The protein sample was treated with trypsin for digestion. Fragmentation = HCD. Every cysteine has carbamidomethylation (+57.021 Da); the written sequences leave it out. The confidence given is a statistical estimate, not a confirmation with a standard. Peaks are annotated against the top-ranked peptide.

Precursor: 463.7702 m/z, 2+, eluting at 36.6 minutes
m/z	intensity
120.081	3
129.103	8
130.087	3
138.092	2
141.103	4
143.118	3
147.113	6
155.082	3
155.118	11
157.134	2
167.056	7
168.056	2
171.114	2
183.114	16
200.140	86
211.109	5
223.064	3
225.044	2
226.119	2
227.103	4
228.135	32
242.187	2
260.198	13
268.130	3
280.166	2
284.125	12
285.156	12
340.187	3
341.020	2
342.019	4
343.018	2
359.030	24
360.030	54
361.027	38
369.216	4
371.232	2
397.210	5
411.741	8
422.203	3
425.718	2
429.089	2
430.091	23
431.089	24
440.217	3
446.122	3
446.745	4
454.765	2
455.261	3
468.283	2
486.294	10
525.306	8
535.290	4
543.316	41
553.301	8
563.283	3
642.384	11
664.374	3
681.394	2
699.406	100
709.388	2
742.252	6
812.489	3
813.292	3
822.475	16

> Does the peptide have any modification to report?
No modifications to list.

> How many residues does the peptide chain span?
It contains 9 residues.

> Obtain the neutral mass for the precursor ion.
925.526 Da, where the mass equals 2 times (m/z − 1.00728).

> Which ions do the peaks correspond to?
ion	m/z
y7	699.406
a2	200.140
y5	543.316
b2	228.135
y2	260.198
b3	285.156
int(GPE)	284.125
y6	642.384
y4	486.294
y5-18	525.306
y1-18	129.103
y1	147.113
int(GPEL)	397.210
b2-17	211.109
int(PE)	227.103
y1-17	130.087
b3-17	268.130
int(PEL)	340.187
y8	812.489
int(GP)	155.082
int(LG-28)	143.118
prec-17^2	455.261
y4-18	468.283
y7-18	681.394
y3-18	371.232
y2-18	242.187
int(LG)	171.114
prec-18^2	454.765

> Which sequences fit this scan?
* NLGVGPELK	very strong, 99%

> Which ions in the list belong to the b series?
b2 and b3.